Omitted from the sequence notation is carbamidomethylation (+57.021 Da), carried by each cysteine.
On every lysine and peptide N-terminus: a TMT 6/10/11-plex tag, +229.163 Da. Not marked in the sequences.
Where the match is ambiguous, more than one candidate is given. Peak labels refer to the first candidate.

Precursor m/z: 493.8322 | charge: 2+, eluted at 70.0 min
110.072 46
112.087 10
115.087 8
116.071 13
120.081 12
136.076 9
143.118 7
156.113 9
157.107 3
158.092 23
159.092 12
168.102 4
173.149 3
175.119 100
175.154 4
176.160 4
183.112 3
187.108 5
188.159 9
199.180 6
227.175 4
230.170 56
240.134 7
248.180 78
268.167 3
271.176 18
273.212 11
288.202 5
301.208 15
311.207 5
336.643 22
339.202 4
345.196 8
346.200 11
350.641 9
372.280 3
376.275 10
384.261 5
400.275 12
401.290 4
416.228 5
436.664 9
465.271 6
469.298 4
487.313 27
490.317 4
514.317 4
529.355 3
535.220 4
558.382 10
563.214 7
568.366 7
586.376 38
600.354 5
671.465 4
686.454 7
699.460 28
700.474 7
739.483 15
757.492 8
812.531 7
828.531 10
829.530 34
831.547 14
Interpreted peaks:
y1+ 175.119
y2+ 288.202
y3+ 401.290
y6+ 686.454
b1+ 301.208
b2+ 400.275
b3+ 487.313
b4+ 586.376
b5+ 699.460
y1-H2O+ 157.107
y1-NH3+ 158.092
y2-NH3+ 271.176
y3-NH3+ 384.261
b3-H2O+ 469.298
b4-H2O+ 568.366
a1+ 273.212
a2+ 372.280
a4+ 558.382
a5+ 671.465
Imm-R-NH3 112.087
cleaved tag 230.170
Sequence: AVSVLLR [99%]
Modifications: only the fixed ones
Molecular formula: C42[13C]4H84N11[15N]O11
Monoisotopic mass: 985.6487 Da
Share of listed intensity explained: 46%
Backbone bonds with an ion: 6 of 6
Source protein: Albumin (ALB, P02769)
Species: Bos taurus
Specificity: one end was not made by the enzyme

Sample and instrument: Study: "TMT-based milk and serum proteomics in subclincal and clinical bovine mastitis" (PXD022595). Sample from Bos taurus. The digest was prepared with trypsin. For these measurements the instrument was Q Exactive.